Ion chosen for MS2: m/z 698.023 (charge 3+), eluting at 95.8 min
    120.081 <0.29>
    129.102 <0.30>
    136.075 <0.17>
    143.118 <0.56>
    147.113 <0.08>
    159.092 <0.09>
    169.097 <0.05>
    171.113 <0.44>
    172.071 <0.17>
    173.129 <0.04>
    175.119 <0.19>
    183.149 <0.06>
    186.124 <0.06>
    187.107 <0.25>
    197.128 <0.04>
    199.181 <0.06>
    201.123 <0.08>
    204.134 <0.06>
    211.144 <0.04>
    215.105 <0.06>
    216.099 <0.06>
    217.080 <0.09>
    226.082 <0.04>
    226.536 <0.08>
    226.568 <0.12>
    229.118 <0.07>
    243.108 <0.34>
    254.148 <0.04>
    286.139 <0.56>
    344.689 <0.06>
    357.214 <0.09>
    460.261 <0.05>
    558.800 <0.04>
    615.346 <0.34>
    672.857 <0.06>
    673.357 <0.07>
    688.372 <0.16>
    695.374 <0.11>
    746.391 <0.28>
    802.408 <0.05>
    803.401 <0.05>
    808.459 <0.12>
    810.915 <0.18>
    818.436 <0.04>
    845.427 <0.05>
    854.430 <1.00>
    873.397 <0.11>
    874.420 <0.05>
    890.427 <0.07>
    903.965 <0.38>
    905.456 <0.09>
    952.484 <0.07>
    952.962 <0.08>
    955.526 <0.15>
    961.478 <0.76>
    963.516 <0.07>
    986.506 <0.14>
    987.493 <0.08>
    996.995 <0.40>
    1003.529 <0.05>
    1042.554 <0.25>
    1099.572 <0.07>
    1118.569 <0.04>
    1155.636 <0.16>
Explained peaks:
  175.119 y1 +R
  460.261 y3 +RE
  688.372 y5 +VE
  344.689 y5^2+
  803.401 y6 +D
  890.427 y7 +S
  558.800 y9^2+ +LL
  615.346 y10^2+ +L
  672.857 y11^2+ +D
  746.391 y12^2+ +F
  810.915 y13^2+ +E
  854.430 y14^2+ +S
  903.965 y15^2+ +V
  961.478 y16^2+ +D
  996.995 y17^2+ +A
  171.113 b2 +VA
  286.139 b3 +D
  873.397 y7-NH3
  1099.572 y9-NH3
  802.408 y13-NH3^2+
  845.427 y14-H2O^2+
  952.962 y16-NH3^2+
  143.118 a2
  169.097 internal VS-H2O
  173.129 internal LS-CO
  187.107 internal VS
  201.123 internal LS
  217.080 internal SE
  229.118 internal DL
  120.081 immonium F
  673.357 y11^2+ iso1
Top candidate: VADVSEFDLLLSDVERER (very strong)
Formula: C90H146N24O33
Theoretical neutral mass: 2091.0484 Da
Protein's organism: Fervidobacterium pennivorans
Neutral mass: 2091.047 Da
Specificity: one end was not made by the enzyme
Stretches of unproven order: V14-E15, R16-E17

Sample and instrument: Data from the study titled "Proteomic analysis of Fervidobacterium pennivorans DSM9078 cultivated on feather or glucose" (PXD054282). Sample from Fervidobacterium pennivorans DSM 9078. Recorded for this sample: strain: DSM 9078; genome: CP003260. Digestion enzyme: trypsin. For these measurements the instrument was Orbitrap Exploris 480.